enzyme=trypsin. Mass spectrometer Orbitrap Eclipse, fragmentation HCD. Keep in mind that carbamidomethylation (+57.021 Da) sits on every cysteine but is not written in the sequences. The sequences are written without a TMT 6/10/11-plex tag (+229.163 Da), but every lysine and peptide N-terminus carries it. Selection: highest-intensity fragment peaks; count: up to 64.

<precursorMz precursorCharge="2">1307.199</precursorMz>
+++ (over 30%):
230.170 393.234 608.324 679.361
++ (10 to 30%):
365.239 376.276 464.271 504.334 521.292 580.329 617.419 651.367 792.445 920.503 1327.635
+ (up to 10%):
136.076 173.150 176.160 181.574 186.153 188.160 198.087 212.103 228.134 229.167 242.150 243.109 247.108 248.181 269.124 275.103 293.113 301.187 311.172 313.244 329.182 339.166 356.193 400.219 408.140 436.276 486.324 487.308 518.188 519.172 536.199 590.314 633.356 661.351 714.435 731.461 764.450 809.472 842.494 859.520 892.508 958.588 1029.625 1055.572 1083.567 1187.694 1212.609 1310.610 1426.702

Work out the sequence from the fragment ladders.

The precursor at m/z 1307.199, charge 2+, has a neutral mass of 2612.383 Da.

y ions in order from the C-terminus, measured from water plus a proton (19.018):
y1 376.276: +357.258 = K(+229.16)
y2 504.334: +128.058 = Q
y3 617.419: +113.085 = L/I
y4 731.461: +114.042 = N
y5 859.520: +128.059 = Q
y6 958.588: +99.068 = V
y7 1029.625: +71.037 = A
y9 1187.694: +158.069 = tentatively A + S, or G + T, order unknown
Final y -> MH+: 1425.70 = unidentified residues

Stepping through the b ions from the N-terminus, beginning from a proton (1.007):
b1 393.234: +392.227 = Y with the terminal +229.16
b2 464.271: +71.037 = A
b3 521.292: +57.021 = G
b4 608.324: +87.032 = S
b5 679.361: +71.037 = A
b6 792.445: +113.084 = L/I
b7 920.503: +128.058 = Q
b8 1083.567: +163.064 = Y
b9 1212.609: +129.042 = E
b10 1327.635: +115.026 = D
b11 1426.702: +99.067 = V

What the steps support is YAGSALQYEDV[158.069 Da]AVQNLQK; they leave the rest open. Any L could be I.

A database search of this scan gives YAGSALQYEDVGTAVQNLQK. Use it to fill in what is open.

The gap of 158.069 is GT, calculated 158.069.
Calculated mass 2612.385 Da; observed 2612.383 Da.

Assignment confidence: confident, 99%
Annotation:
376.276: y1
504.334: y2
617.419: y3
731.461: y4
859.520: y5
958.588: y6
1029.625: y7
1187.694: y9
393.234: b1
464.271: b2
521.292: b3
608.324: b4
679.361: b5
792.445: b6
920.503: b7
1083.567: b8
1212.609: b9
1327.635: b10
1426.702: b11
486.324: y2-H2O
487.308: y2-NH3
714.435: y4-NH3
842.494: y5-NH3
590.314: b4-H2O
661.351: b5-H2O
1310.610: b10-NH3
365.239: a1
436.276: a2
580.329: a4
651.367: a5
764.450: a6
892.508: a7
1055.572: a8
228.134: int(VQ)
242.150: int(LQ)
243.109: int(QN)
275.103: int(YE-H2O)
293.113: int(YE)
329.182: int(GSAL)
356.193: int(QNL)
400.219: int(SALQ)
408.140: int(YED)
536.199: int(QYED)
136.076: imm. Y
230.170: tag ion